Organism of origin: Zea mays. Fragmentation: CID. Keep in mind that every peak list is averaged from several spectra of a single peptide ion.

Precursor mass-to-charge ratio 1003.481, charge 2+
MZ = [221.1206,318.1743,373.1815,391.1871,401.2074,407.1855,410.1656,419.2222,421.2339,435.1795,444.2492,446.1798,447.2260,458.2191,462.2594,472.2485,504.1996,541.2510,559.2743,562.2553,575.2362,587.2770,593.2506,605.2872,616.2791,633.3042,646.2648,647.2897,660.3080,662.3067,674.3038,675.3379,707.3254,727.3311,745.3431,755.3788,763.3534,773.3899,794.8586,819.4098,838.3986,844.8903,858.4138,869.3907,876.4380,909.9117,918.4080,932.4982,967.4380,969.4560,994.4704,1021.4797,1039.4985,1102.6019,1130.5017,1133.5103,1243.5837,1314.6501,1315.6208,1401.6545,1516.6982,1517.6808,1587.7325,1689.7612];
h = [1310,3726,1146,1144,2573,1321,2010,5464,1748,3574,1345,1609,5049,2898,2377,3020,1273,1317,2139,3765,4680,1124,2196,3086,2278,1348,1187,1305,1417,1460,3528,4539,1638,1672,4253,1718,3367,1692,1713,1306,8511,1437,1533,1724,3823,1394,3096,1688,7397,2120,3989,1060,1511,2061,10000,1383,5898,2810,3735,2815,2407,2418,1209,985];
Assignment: AVFTADSALYEYLDGGWK - 99%
Mods: none | Monoisotopic mass: 2004.9469 Da | Bonds covered: 12 of 17 | Residues the ladder does not order: A1-V2, S7-A8, G15-K18
What each peak is:
* 447.2260 = y4+
* 562.2553 = y5+
* 675.3379 = y6+
* 838.3986 = y7+
* 967.4380 = y8+
* 1130.5017 = y9+
* 1243.5837 = y10+
* 1401.6545 = y12+
* 1516.6982 = y13+
* 1587.7325 = y14+
* 844.8903 = y15++
* 918.4080 = y16++
* 318.1743 = b3+
* 419.2222 = b4+
* 605.2872 = b6+
* 763.3534 = b8+
* 876.4380 = b9+
* 1039.4985 = b10+
* 373.1815 = y3-NH3+
* 909.9117 = y16-NH3++
* 401.2074 = b4-H2O+
* 472.2485 = b5-H2O+
* 587.2770 = b6-H2O+
* 674.3038 = b7-H2O+
* 745.3431 = b8-H2O+
* 858.4138 = b9-H2O+
* 1021.4797 = b10-H2O+
* 994.4704 = parent-H2O++
* 435.1795 = int FTAD
* 1517.6808 = y13+ isotope